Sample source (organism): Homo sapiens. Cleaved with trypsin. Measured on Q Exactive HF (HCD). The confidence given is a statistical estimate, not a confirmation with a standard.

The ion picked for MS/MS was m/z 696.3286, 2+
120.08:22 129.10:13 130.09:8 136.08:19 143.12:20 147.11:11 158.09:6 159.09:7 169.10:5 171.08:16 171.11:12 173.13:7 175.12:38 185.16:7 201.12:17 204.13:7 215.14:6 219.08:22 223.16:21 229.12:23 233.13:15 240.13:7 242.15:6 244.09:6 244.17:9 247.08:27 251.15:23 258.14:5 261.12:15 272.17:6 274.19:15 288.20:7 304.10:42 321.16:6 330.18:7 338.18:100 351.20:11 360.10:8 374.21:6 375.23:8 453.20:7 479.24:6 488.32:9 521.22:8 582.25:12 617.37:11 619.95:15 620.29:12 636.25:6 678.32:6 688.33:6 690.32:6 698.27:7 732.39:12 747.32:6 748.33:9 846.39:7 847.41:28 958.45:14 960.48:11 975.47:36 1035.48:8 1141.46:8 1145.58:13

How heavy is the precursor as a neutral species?
Subtract 1.00728 from the m/z and multiply the result by 2: 1390.643 Da.

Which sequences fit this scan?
{"DMGIQDDELSLR": "high, 99%"}

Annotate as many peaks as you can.
158.09 y1-NH3, 175.12 y1, 219.08 a2, 247.08 b2, 288.20 y2, 304.10 b3, 360.10 int(DDE), 375.23 y3, 479.24 y8-H2O^2+, 488.32 y4, 617.37 y5, 732.39 y6, 847.41 y7, 958.45 y8-NH3, 975.47 y8, 1145.58 y10

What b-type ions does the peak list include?
b2 and b3.

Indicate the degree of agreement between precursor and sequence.
The computed m/z is 696.3272; the error is therefore +2.0 ppm.